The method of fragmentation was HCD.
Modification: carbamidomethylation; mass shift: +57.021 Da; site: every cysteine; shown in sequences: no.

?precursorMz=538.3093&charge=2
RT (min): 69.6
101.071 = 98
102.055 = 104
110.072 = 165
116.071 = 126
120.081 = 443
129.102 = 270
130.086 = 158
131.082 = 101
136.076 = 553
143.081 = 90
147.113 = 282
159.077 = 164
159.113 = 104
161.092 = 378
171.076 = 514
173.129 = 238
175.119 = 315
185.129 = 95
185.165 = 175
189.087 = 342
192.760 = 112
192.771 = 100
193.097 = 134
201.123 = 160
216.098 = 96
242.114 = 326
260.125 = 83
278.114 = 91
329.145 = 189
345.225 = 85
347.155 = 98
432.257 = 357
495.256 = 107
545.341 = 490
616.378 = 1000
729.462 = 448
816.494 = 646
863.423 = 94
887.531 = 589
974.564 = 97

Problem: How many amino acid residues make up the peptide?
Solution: 11 residues.

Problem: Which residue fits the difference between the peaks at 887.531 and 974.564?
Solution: The separation is 87.033, consistent with serine (S) at residue mass 87.032.

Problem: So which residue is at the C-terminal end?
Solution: R, that is, arginine.

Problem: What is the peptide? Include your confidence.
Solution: TSASLAISGLR (confidence 99%)

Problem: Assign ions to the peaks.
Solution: 175.119 is y(1) | 345.225 is y(3) | 432.257 is y(4) | 545.341 is y(5) | 616.378 is y(6) | 729.462 is y(7) | 816.494 is y(8) | 887.531 is y(9) | 974.564 is y(10) | 189.087 is b(2) | 260.125 is b(3) | 347.155 is b(4) | 171.076 is b(2)-H2O | 242.114 is b(3)-H2O | 329.145 is b(4)-H2O | 161.092 is a(2) | 131.082 is internal-SA-CO | 159.077 is internal-SA | 173.129 is internal-SL-CO | 185.129 is internal-LA | 201.123 is internal-SL

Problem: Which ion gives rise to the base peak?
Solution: m/z 616.378 is due to y(6), that is, the last 6 residues (AISGLR), charge 1+.

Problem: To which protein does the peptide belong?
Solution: Immunoglobulin lambda variable 1-47 (IGLV1-47, P01700), residues 89 to 99.

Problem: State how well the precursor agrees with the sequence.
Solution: Computed m/z 538.3089, giving +0.7 ppm error.